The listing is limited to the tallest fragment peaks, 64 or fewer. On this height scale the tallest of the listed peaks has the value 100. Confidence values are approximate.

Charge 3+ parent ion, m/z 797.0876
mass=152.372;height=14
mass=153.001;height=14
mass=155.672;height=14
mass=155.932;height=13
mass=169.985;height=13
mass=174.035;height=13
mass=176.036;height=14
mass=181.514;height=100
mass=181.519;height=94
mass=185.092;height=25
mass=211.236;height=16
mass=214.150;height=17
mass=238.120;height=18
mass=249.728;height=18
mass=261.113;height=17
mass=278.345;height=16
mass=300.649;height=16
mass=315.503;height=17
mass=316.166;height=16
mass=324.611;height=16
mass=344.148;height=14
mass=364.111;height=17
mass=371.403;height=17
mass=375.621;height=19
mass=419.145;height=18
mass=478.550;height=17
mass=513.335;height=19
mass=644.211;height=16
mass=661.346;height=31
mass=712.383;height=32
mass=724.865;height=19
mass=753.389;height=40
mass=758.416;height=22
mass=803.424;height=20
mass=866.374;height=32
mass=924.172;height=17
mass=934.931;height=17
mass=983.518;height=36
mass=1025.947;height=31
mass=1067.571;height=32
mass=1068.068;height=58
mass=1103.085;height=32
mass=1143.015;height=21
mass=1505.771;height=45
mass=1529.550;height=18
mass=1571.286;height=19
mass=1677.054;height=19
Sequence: SPAPAFTLVPSPHTDLPQSSLAR
Certainty: 90%
Next best: none close
Modified residues: none; Formula: C107H169N29O33; Bond coverage: 6 of 22; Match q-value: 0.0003; Protein match: Uncharacterized protein (CHLRE_01g018750v5, A0A2K3E5X0); Organism: Chlamydomonas reinhardtii; Residues the ladder does not order: S1-P2, P4-A5, F6-V9, P10-S11, P12-L16, P17-R23
Fragment annotation: 758.416 [y7], 661.346 [y12^2], 1505.771 [y14], 753.389 [y14^2], 983.518 [y18^2], 1067.571 [y20^2], 1103.085 [y21^2], 185.092 [b2], 238.120 [b3-H2O], 316.166 [int PAF], 1068.068 [y20^2 M+1]

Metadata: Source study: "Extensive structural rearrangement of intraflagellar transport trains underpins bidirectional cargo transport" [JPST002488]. The analysed material came from Chlamydomonas reinhardtii. Protease for the digest: trypsin. The measurements were made on Orbitrap Eclipse.